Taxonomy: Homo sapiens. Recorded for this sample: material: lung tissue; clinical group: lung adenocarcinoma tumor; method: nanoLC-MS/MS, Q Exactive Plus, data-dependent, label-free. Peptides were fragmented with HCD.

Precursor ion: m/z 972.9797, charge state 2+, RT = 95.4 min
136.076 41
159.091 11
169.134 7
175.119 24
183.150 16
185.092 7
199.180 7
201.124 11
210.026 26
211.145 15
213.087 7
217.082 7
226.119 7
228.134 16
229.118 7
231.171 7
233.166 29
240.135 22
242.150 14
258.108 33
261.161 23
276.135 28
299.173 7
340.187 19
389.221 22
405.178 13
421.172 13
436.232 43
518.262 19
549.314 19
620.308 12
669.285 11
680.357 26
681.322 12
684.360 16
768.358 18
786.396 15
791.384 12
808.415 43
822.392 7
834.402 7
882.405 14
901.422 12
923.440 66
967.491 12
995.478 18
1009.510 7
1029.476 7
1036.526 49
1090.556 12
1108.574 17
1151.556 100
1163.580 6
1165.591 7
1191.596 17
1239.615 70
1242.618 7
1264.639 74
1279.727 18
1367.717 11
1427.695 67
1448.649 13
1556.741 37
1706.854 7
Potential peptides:
- LFQEYLDIDQMIFNR - 0.99
Molecular formula: C89H133N21O26S
Monoisotopic mass: 1943.9451 Da
Precursor error: -0.1 ppm
Backbone bonds with an ion: 12 of 14
Assigned peaks:
136.076 41 immonium Y
159.091 11 unassigned
169.134 7 unassigned
175.119 24 y1
183.150 16 unassigned
185.092 7 unassigned
199.180 7 unassigned
201.124 11 int. LD-CO
210.026 26 unassigned
211.145 15 unassigned
213.087 7 unassigned
217.082 7 unassigned
226.119 7 unassigned
228.134 16 unassigned
229.118 7 int. LD
231.171 7 unassigned
233.166 29 a2
240.135 22 unassigned
242.150 14 unassigned
258.108 33 int. QE
261.161 23 b2
276.135 28 int. FQ
299.173 7 unassigned
340.187 19 unassigned
389.221 22 b3
405.178 13 int. FQE
421.172 13 int. QEY
436.232 43 y3
518.262 19 b4
549.314 19 y4
620.308 12 unassigned
669.285 11 unassigned
680.357 26 y5
681.322 12 b5
684.360 16 unassigned
768.358 18 unassigned
786.396 15 unassigned
791.384 12 y6-NH3
808.415 43 y6
822.392 7 unassigned
834.402 7 y13-NH3(2+)
882.405 14 unassigned
901.422 12 unassigned
923.440 66 y7
967.491 12 unassigned
995.478 18 unassigned
1009.510 7 unassigned
1029.476 7 unassigned
1036.526 49 y8
1090.556 12 unassigned
1108.574 17 unassigned
1151.556 100 y9
1163.580 6 unassigned
1165.591 7 unassigned
1191.596 17 unassigned
1239.615 70 unassigned
1242.618 7 unassigned
1264.639 74 y10
1279.727 18 unassigned
1367.717 11 unassigned
1427.695 67 y11
1448.649 13 unassigned
1556.741 37 y12
1706.854 7 unassigned